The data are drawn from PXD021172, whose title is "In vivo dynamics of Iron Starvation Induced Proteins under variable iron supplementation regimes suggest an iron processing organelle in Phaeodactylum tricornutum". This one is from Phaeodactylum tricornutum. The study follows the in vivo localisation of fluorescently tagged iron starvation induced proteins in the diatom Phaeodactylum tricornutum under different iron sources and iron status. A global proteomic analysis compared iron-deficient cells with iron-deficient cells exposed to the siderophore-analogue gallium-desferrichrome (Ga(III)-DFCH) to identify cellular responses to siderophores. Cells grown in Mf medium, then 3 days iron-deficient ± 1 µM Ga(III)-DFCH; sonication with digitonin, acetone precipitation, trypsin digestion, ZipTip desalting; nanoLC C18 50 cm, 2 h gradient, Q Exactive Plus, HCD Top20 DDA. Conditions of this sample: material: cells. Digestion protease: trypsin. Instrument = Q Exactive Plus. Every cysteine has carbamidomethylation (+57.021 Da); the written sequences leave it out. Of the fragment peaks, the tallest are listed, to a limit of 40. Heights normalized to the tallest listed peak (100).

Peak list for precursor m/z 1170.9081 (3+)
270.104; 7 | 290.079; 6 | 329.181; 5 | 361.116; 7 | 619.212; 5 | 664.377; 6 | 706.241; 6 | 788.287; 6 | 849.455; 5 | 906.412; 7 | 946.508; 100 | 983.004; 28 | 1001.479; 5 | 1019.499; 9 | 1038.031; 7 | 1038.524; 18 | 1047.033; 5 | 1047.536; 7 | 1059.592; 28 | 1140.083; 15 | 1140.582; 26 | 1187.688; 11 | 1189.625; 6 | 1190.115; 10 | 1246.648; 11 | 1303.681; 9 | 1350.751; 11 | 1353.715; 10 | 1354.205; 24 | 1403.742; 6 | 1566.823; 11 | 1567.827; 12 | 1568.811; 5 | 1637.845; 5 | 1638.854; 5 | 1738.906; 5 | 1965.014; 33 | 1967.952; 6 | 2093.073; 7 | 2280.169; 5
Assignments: 664.377 y5; 849.455 y7 +GQ; 946.508 y8 +P; 1059.592 y9 +L; 1187.688 y10 +K; 1350.751 y11 +Y; 1566.823 y13 +SE; 1738.906 y15 +TA; 1965.014 y17 +PE; 983.004 y17++; 2093.073 y18 +Q; 1047.033 y18++; 1140.083 y20++ +SV; 1189.625 y21++ +V; 1246.648 y22++ +N; 1353.715 y24++ +TL; 361.116 b3 +ACE; 619.212 b6 +SGN; 706.241 b7 +S; 1038.031 y18-H2O++; 1038.524 y18-NH3++; 788.287 b8-NH3; 290.079 int CE; 329.181 int TLN; 1047.536 y18++ isotope; 1140.582 y20++ isotope; 1354.205 y24++ isotope; 1567.827 y13 isotope
Candidate peptides:
* ACESGNSVTLNVSVQPETASEYKLPGQYVQVR (prob. 99%)
Modified residues: only the fixed ones
Theoretical neutral mass: 3509.7097 Da
Error: -2.0 ppm
Explained intensity: 84%
Backbone bonds with an ion: 17 of 31
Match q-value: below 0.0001
Protein match: Oxidoreductase FAD/NAD(P)-binding domain-containing protein (PTTT1_LOCUS20174, A0A8J9SUX6)
Measured neutral mass: 3509.702 Da